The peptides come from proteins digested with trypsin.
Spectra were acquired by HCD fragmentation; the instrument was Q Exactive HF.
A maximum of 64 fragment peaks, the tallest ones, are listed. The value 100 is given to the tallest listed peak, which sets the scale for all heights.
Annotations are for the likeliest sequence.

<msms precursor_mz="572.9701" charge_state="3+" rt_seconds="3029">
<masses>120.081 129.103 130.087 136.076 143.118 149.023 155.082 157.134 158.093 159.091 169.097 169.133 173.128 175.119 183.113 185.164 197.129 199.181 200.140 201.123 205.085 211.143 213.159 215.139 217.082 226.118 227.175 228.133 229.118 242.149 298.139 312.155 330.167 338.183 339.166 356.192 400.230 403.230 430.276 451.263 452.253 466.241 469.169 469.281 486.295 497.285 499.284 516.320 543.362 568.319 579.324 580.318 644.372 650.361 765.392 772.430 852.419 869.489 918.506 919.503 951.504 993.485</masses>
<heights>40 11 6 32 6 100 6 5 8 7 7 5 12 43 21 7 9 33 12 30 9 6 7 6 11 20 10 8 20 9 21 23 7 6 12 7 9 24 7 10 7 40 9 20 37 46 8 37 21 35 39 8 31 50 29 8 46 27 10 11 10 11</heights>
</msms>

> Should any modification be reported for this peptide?
None.

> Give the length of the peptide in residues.
15 amino acid residues.

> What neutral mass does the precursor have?
M = (m/z − 1.00728) × 3 = 1715.888 Da.

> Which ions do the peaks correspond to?
ion	m/z
immonium Y	136.076
y1-NH3	158.093
y1	175.119
b2	242.149
int(PAE)	298.139
b3-H2O	338.183
b3-NH3	339.166
b3	356.192
b4-H2O	451.263
b4-NH3	452.253
y3	466.241
b4	469.281
y4	579.324
y5	650.361
y6	765.392
y7	852.419

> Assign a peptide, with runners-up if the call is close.
QINLPAEVSDAIYQR
ID confidence: firm